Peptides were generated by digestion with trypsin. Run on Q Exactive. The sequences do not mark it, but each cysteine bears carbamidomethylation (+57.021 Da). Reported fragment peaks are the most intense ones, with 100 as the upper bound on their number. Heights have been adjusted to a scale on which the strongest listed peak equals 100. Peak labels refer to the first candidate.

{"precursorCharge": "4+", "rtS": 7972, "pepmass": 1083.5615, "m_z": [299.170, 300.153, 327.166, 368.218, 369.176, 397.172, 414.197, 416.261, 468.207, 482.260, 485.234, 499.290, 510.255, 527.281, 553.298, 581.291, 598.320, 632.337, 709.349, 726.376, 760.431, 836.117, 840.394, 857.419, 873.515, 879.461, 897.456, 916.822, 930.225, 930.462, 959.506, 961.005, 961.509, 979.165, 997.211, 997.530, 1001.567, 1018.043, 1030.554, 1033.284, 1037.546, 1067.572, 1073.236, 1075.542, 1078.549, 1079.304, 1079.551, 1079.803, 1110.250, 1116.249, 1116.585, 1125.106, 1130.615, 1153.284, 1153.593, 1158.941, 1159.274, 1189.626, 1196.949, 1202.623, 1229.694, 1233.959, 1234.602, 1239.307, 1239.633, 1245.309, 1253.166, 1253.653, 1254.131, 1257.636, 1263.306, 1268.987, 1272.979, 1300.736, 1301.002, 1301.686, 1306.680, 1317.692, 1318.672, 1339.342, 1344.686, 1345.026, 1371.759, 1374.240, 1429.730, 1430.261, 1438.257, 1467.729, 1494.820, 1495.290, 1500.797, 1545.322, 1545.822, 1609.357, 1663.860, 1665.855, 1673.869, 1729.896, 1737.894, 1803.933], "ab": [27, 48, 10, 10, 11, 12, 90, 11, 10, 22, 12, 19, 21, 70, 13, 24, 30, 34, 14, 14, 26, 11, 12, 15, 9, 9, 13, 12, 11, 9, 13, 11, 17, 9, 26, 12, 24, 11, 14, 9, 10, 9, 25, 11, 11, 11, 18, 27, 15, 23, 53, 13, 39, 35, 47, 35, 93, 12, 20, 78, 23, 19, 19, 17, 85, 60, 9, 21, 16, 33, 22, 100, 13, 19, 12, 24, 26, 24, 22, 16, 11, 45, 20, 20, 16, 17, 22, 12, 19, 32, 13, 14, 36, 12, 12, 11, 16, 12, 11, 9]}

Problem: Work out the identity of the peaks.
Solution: 416.26 y3 +QIR, 632.34 y5 +SE, 760.43 y6 +K, 873.52 y7 +L, 1001.57 y8 +Q, 1130.62 y9 +E, 1229.69 y10 +V, 1300.74 y11 +A, 1371.76 y12 +A, 1500.80 y13 +E, 1663.86 y14 +Y, 961.01 y16²⁺ +KE, 1125.11 y19²⁺ +SKL, 1253.17 y21²⁺ +QQ, 1317.69 y22²⁺ +E, 1374.24 y23²⁺ +L, 1438.26 y24²⁺ +Q, 1494.82 y25²⁺ +L, 1545.32 y26²⁺ +T, 1030.55 y26³⁺, 1609.36 y27²⁺ +Q, 1073.24 y27³⁺, 1673.87 y28²⁺ +E, 1116.25 y28³⁺, 1737.89 y29²⁺ +Q, 1158.94 y29³⁺, 1202.62 y30³⁺ +M, 1245.31 y31³⁺ +Q, 1268.99 y32³⁺ +A, 1306.68 y33³⁺ +L, 1344.69 y34³⁺ +N, 300.15 b3 +DAL, 414.20 b4 +N, 527.28 b5 +L, 598.32 b6 +A, 726.38 b7 +Q, 857.42 b8 +M, 1233.96 b32³⁺, 1116.59 y19-NH3²⁺, 1429.73 y24-NH3²⁺, 397.17 b4-NH3, 510.26 b5-NH3, 581.29 b6-NH3, 709.35 b7-NH3, 840.39 b8-NH3, 499.29 a5, 1079.30 prec-NH3⁴⁺, 299.17 int ALN, 961.51 y16²⁺ isotope, 1079.55 prec-NH3⁴⁺ isotope, 1079.80 prec-NH3⁴⁺ 2nd isotope, 1159.27 y29³⁺ isotope, 1345.03 y34³⁺ isotope, 1545.82 y26²⁺ isotope

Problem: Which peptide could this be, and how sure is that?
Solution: DALNLAQMQEQTLQLEQQSKLKEYEAAVEQLKSEQIR
Confidence: 0.99

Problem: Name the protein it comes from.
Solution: ATPase family AAA domain-containing protein 3A (ATAD3A, Q9NVI7, Homo sapiens), residues 73 to 109.

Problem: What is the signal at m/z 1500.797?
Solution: Peak m/z 1500.797 -> y13: the last 13 residues (EAAVEQLKSEQIR), charge 1+.

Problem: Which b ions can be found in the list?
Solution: b3, b4, b5, b6, b7, b8 and b32.